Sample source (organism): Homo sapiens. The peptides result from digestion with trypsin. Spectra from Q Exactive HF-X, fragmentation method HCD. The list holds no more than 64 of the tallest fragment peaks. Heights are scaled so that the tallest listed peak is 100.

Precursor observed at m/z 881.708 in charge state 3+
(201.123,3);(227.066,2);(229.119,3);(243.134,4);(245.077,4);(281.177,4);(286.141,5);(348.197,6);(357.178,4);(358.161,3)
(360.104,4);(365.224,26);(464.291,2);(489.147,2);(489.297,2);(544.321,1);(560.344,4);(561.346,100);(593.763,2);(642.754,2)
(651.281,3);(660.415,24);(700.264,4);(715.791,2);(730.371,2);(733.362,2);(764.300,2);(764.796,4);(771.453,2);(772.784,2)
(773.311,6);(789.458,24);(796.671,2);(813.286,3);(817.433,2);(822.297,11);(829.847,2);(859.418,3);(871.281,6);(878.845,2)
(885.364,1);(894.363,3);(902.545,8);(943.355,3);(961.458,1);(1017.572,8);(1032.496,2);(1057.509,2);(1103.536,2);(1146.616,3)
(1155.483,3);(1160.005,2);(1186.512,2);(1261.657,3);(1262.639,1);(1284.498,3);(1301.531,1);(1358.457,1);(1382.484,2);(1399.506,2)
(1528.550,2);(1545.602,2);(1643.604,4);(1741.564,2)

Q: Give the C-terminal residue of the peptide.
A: Arginine [R].

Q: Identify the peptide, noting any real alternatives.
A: VADAK[+4.0251]GDS[+79.9663]ES[+79.9663]EEDEDLEVPVPSR[+6.0201]
Confidence: 99%

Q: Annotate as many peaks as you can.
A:
mz,ion
561.346,y_5
365.224,y_3
660.415,y_6
789.458,y_7
822.297,b_15-H3PO4(2+)
1017.572,y_9
902.545,y_8
871.281,b_15(2+)
348.197,y_3-NH3
286.141,b_3
281.177,y_5(2+)
360.104,DED internal
243.134,LE internal
764.796,b_14-H3PO4(2+)
700.264,b_13-H3PO4(2+)
1643.604,b_15-H3PO4
357.178,b_4
245.077,ED internal
201.123,DL-CO internal
1284.498,b_12-H3PO4
859.418,b_9-H3PO4
229.119,DL internal
358.161,EDL internal
1261.657,y_11
1146.616,y_10
943.355,b_17-H3PO4(2+)
464.291,y_4
227.066,ED-H2O internal
878.845,b_16-H3PO4(2+)
489.297,b_5
1382.484,b_12
1399.506,b_13-H3PO4
730.371,b_8-H3PO4
1528.550,b_14-H3PO4
771.453,y_7-H2O
489.147,EDED internal
1741.564,b_15
642.754,b_12-H3PO4(2+)
544.321,y_5-NH3

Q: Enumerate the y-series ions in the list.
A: y3, y4, y5, y6, y7, y8, y9, y10 and y11.